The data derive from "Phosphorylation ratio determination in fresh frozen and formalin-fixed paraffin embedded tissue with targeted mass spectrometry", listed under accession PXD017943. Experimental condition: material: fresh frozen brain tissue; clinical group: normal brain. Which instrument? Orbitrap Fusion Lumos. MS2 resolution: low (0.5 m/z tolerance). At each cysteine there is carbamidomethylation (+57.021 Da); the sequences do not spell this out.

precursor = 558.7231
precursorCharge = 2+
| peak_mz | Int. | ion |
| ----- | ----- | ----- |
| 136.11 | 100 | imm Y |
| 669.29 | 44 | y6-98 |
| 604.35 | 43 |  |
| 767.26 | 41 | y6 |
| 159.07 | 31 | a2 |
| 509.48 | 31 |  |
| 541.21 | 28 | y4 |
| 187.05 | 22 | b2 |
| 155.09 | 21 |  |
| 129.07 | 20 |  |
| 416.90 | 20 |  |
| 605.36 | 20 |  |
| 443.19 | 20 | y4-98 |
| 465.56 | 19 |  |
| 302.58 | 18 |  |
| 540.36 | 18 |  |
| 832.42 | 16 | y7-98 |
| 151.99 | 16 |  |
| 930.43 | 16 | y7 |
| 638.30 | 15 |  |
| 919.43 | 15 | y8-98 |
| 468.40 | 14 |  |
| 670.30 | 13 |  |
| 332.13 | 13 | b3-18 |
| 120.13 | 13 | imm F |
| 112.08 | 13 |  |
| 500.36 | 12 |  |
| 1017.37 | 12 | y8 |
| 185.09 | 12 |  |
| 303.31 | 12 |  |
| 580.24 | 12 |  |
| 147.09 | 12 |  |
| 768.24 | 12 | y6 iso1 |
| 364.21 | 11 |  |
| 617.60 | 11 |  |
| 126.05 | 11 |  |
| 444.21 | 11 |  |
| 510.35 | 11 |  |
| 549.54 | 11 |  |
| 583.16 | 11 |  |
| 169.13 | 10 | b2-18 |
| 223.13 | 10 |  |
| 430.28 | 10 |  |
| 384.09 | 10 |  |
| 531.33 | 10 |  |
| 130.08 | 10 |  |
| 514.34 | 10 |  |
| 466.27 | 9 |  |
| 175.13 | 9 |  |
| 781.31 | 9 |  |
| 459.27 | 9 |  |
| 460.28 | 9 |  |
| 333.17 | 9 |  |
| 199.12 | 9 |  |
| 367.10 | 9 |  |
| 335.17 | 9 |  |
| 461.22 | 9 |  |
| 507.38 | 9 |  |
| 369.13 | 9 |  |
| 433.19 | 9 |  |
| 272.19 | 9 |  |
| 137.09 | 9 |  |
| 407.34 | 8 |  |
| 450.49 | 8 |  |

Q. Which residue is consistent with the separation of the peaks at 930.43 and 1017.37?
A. That is a gap of 86.94, so it matches serine (S) (residue mass 87.03).

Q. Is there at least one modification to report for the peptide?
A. Yes. Mods: phosphorylation on S7.

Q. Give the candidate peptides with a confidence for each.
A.
- VSYPEHS(ph)FA	confident, 99%

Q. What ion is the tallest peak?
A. That's imm Y at m/z 136.11, in other words the immonium ion of tyrosine.

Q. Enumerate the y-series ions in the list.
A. y4, y6, y7 and y8.

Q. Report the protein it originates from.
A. Type 2 phosphatidylinositol 4,5-bisphosphate 4-phosphatase (PIP4P2, Q8N4L2), residues 249 to 257.